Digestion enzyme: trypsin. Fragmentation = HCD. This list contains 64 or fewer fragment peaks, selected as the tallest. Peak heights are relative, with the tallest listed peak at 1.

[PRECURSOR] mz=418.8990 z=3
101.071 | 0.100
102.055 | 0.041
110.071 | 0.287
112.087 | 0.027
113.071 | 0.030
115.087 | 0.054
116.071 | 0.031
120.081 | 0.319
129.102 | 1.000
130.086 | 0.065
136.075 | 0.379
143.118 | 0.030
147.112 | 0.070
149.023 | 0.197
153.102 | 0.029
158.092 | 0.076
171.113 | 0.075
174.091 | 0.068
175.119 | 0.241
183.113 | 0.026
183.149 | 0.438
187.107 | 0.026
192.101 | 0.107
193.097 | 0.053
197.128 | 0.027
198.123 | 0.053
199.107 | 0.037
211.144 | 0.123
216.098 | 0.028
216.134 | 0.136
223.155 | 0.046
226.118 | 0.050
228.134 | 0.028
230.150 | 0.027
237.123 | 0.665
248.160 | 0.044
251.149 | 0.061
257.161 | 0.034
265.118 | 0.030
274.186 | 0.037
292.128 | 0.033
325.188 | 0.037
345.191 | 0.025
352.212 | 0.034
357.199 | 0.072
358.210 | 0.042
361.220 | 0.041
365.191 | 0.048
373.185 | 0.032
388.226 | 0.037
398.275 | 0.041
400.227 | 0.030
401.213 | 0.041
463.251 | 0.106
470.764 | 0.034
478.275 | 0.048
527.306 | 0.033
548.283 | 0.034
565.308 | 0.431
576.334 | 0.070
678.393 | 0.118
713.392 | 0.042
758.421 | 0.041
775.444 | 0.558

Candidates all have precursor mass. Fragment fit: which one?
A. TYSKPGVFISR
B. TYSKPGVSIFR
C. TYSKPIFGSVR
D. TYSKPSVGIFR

TYSKPIFGSVR (C). For the b and y ions, the match counts are 5 for A, 5 for B, 8 for C and 5 for D.

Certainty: high, 99%
Ion assignments: y1 +R = 175.119, y2 +V = 274.186, y3 +S = 361.220, y5 +FG = 565.308, y6 +I = 678.393, y7 +P = 775.444, y7^2 = 388.226, b2 +TY = 265.118, y1-NH3 = 158.092, y2-NH3 = 257.161, y4-H2O = 400.227, y4-NH3 = 401.213, y5-NH3 = 548.283, y7-NH3 = 758.421, a2 = 237.123, internal-PI-CO = 183.149, internal-SV = 187.107, internal-SK-H2O = 198.123, internal-PI = 211.144, internal-SK = 216.134, internal-FGS = 292.128, internal-PIF = 358.210, Imm-R-NH3 = 112.087, Imm-F = 120.081, Imm-Y = 136.075